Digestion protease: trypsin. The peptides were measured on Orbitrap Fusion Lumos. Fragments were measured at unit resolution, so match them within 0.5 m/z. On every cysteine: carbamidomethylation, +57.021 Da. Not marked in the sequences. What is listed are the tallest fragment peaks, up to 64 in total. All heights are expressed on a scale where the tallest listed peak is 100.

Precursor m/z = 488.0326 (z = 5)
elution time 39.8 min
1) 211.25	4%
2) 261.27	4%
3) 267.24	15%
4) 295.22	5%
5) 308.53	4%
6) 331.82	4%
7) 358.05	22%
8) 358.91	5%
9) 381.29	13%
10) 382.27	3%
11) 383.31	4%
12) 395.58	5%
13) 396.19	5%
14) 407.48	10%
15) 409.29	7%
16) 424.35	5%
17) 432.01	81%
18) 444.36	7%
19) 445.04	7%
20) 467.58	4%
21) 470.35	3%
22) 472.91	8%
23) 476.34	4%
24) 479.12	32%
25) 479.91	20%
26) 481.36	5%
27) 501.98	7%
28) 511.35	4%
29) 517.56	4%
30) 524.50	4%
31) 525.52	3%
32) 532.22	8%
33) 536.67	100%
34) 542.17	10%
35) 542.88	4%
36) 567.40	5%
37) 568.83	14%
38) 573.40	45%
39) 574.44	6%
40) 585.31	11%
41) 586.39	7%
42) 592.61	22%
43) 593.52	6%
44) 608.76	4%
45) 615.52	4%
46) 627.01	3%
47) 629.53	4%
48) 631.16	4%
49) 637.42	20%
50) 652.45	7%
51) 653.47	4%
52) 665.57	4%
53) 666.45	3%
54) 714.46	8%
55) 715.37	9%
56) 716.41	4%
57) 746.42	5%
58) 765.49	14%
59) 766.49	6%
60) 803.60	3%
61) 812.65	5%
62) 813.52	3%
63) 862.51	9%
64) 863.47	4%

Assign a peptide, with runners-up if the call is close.
FFTHEPQDIHHFSPMGFPHK (0.99)

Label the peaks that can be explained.
479.12: y12 3+ | 592.61: y15 3+ or y10 2+ | 381.29: y3 | 585.31: y5 | 542.17: b13 3+ | 407.48: y7 2+ | 396.19: b3 | 295.22: b2 | 382.27: y3 iso1

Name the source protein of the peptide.
Clusterin (Clu, P05371), residues 194 to 213.

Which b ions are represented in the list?
b2, b3 and b13.

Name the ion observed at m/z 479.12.
That's y12 3+ at m/z 479.12, in other words the last 12 residues (IHHFSPMGFPHK), charge 3+.